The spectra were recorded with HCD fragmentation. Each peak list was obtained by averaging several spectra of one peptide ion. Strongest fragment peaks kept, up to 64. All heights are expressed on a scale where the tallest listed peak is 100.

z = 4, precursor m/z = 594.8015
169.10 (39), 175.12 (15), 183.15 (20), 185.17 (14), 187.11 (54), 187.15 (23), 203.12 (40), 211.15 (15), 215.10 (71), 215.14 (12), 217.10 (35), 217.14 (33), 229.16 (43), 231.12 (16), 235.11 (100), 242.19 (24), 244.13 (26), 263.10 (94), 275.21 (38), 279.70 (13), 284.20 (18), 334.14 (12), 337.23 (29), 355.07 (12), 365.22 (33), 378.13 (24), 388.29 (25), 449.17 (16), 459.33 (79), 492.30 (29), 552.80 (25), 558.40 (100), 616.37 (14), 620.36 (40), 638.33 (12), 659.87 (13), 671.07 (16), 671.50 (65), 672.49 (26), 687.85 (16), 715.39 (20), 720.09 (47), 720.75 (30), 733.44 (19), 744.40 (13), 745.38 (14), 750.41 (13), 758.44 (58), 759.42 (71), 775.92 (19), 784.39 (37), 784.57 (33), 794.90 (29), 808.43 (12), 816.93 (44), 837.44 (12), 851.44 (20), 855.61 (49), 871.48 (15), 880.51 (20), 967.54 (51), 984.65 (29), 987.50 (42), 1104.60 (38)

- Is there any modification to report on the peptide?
  No, none to report.

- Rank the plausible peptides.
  {"ESSHRFDAQTLHSFIQAVFR": "high, 99%"}

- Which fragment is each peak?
  175.12 → y1
492.30 → y4
552.80 → y9++
620.36 → y5
659.87 → y11++
715.39 → y12-NH3++
733.44 → y6
750.41 → y13-H2O++
759.42 → y13++
808.43 → y14-NH3++
816.93 → y14++
880.51 → y7
967.54 → y8
1104.60 → y9

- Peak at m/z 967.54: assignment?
  The peak at m/z 967.54 is assigned to y8, which represents the last 8 residues (SFIQAVFR), charge 1+.

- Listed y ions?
  y1, y4, y5, y6, y7, y8, y9, y11, y13 and y14.